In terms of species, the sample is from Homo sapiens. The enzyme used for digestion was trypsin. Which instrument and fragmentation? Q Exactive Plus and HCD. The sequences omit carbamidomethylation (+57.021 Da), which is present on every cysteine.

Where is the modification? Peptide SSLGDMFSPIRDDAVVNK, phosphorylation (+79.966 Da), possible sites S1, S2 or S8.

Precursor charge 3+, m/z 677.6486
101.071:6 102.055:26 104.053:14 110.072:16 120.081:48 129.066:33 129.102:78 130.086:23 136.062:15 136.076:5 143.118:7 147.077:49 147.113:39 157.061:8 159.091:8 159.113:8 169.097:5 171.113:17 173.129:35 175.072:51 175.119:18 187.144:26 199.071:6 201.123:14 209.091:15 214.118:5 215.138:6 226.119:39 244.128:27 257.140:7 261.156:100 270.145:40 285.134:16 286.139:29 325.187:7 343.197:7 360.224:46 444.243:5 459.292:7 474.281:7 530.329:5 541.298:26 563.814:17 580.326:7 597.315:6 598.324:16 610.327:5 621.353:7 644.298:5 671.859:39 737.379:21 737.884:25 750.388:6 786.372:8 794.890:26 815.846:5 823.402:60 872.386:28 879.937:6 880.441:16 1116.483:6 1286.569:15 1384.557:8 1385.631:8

The peptide is SSLGDMFS(+79.97)PIRDDAVVNK, with the modification on S8. The signal assigned to b2 at 175.072, y13^2+ at 786.372 and y15^2+ at 872.386 is compatible with S8 and not with S2. The modification must be on S8, not on S1, to fit b2 at 175.072, y13^2+ at 786.372 and y15^2+ at 872.386.

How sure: 99%
Fragment assignments:
y2	261.156
y1-H2O	129.102
y15-H3PO4^2+	823.402
b2	175.072
a2	147.077
Imm-F	120.081
y3	360.224
b3-H2O	270.145
y12-H3PO4^2+	671.859
y1	147.113
internal SL-CO	173.129
internal LGD	286.139
y15^2+	872.386
y2-NH3	244.128
y14-H3PO4^2+	794.890
y13-H3PO4^2+ isotope	737.884
y1-NH3	130.086
y13-H3PO4^2+	737.379
internal LG	171.113
y10^2+	563.814
y11-H3PO4^2+	598.324
internal SL	201.123
Imm-M	104.053
b2-H2O	157.061
y13^2+	786.372
internal LG-CO	143.118
y3-NH3	343.197
y4	459.292
y16-H3PO4^2+	879.937
internal VN	214.118
y5	530.329